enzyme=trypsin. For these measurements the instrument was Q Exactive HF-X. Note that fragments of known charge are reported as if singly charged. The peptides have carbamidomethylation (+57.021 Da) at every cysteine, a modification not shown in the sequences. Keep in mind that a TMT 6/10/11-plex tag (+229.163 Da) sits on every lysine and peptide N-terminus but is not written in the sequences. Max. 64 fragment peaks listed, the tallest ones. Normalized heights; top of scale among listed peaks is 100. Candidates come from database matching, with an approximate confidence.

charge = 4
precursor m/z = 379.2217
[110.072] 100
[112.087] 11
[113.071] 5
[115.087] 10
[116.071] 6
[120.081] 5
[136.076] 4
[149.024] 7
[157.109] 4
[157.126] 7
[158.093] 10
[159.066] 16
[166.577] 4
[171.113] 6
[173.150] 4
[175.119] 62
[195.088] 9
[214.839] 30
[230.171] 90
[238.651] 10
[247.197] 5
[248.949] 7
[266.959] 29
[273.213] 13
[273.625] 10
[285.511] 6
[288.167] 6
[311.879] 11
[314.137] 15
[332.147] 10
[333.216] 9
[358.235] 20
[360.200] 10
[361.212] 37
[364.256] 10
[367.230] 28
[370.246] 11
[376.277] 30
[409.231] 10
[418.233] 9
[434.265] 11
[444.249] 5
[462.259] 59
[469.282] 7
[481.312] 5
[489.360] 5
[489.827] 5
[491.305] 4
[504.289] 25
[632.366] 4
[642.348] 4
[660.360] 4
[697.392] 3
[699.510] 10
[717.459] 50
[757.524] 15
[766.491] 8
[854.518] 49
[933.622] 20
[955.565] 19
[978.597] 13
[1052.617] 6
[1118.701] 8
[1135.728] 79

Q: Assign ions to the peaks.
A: 110.072 (imm H) | 112.087 (imm R-NH3) | 157.109 (y1-H2O) | 158.093 (y1-NH3) | 175.119 (y1) | 230.171 (intact tag) | 285.511 (y5^3+) | 333.216 (a1) | 360.200 (y3) | 361.212 (b1) | 434.265 (a2) | 444.249 (b2-H2O) | 462.259 (b2) | 469.282 (y6-H2O^2+) | 632.366 (a4) | 642.348 (b4-H2O) | 660.360 (b4) | 717.459 (y4) | 854.518 (y5) | 955.565 (y6) | 1052.617 (y7)

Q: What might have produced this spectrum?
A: MTPTHKGQR, very strong

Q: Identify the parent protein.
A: DnaJ homolog subfamily C member 13 (DNAJC13, O75165), residues 334 to 342.

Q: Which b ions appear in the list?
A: b1, b2 and b4.

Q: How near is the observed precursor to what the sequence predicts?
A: Computed m/z 379.2223, giving -1.6 ppm error.